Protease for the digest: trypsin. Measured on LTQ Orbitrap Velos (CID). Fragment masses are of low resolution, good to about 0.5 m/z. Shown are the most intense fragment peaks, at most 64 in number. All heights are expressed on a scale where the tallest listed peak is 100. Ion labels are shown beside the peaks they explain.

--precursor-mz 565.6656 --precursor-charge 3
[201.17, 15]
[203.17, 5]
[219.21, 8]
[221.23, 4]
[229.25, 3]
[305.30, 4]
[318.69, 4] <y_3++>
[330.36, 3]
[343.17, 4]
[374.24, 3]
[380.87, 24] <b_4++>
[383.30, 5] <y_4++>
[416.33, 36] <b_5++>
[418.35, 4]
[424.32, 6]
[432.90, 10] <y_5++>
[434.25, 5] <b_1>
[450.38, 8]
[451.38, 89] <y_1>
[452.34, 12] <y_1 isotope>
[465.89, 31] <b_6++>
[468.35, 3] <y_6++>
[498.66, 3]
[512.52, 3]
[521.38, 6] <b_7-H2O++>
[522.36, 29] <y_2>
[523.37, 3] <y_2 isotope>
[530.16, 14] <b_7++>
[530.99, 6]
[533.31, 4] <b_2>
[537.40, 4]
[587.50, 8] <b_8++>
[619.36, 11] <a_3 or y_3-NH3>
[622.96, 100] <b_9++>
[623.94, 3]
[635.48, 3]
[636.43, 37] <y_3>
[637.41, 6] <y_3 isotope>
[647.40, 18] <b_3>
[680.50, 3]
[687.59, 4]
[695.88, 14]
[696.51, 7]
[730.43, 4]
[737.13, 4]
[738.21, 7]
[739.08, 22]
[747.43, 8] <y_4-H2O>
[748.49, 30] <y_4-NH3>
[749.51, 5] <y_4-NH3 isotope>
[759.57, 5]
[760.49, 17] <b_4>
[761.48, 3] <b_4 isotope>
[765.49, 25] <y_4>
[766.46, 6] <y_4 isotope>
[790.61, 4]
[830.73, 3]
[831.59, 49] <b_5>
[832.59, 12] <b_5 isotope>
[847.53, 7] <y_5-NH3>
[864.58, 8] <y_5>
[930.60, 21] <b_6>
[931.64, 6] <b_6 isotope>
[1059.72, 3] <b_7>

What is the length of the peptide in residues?
10 residues in total.

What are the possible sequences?
[+304.2054]-EVNLAVENAK[+304.2054]
How sure: 99%